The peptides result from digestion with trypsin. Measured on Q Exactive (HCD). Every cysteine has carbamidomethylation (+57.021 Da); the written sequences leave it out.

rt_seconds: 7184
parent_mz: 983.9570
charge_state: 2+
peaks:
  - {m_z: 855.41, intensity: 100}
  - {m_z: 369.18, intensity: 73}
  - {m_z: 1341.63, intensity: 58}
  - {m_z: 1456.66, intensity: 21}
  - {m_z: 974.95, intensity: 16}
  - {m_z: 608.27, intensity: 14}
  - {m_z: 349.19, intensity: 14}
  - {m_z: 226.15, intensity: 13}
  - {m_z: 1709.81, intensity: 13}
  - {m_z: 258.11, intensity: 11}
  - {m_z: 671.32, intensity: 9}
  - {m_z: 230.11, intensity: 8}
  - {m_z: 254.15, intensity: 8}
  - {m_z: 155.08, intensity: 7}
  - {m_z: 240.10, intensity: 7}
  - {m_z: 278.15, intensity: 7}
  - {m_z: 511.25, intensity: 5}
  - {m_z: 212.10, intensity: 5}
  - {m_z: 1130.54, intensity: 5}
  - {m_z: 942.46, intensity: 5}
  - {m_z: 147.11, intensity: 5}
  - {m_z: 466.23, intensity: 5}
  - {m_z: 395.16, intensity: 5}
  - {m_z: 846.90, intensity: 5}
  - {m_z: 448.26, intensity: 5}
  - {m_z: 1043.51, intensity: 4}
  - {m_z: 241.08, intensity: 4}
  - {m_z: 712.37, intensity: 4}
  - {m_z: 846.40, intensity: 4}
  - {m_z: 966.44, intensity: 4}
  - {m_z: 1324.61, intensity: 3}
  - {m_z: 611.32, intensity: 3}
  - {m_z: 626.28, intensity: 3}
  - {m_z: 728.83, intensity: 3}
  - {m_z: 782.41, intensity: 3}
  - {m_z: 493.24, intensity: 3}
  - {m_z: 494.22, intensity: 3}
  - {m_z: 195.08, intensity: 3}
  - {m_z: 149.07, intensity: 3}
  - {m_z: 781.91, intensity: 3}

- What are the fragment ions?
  {"147.11": "y1", "278.15": "y2", "349.19": "y3", "448.26": "y4", "611.32": "y5", "712.37": "y6", "942.46": "y8", "1043.51": "y9", "1130.54": "y10", "1341.63": "y12", "671.32": "y12^2", "1456.66": "y13", "728.83": "y13^2", "1709.81": "y16", "855.41": "y16^2", "258.11": "b2", "511.25": "b5", "626.28": "b6", "1324.61": "y12-NH3", "846.40": "y16-H2O^2", "846.90": "y16-NH3^2", "240.10": "b2-H2O", "241.08": "b2-NH3", "395.16": "b4-NH3", "493.24": "b5-H2O", "494.22": "b5-NH3", "608.27": "b6-H2O", "230.11": "a2", "974.95": "prec-H2O^2", "155.08": "internal PG", "212.10": "internal PN", "254.15": "internal PGV", "369.18": "internal PGVD", "466.23": "internal PGVDP"}

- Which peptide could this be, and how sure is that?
  - QEPGVDPNSTTETYVAMK [high, 99%]